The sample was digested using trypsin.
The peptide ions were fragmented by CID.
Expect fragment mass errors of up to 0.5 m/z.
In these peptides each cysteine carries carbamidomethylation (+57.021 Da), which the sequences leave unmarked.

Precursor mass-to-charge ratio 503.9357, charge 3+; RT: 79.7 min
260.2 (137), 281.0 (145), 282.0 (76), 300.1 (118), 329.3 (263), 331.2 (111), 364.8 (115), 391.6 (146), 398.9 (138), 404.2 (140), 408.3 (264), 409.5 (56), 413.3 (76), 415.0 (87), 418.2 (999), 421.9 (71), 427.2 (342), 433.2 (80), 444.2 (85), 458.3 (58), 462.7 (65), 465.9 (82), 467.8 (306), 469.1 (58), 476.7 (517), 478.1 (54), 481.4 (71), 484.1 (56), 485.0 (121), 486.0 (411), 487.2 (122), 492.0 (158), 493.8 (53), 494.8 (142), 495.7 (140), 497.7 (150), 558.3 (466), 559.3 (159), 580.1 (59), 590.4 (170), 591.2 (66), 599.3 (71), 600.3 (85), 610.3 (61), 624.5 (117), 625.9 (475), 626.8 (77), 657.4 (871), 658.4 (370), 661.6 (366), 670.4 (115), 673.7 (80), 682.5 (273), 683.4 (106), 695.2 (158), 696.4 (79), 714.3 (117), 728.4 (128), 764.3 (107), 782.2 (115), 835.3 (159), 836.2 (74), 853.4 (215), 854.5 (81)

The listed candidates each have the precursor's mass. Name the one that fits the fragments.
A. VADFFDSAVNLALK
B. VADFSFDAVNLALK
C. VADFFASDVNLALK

Candidate A.

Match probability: 99%
Fragment annotation: 260.2 y2+, 329.3 y6++, 331.2 y3+, 364.8 y7++, 391.6 b7++, 408.3 y8++, 418.2 b8-H2O++, 427.2 b8++, 433.2 b4+, 444.2 y4+, 465.9 y9++, 467.8 b9-H2O++, 476.7 b9++, 558.3 y5+, 559.3 y5+ iso1, 580.1 b5+, 590.4 b11++, 625.9 b12++, 657.4 y6+, 658.4 y6+ iso1, 670.4 y12++, 682.5 b13++, 695.2 b6+, 728.4 y7+, 782.2 b7+, 853.4 b8+, 854.5 b8+ iso1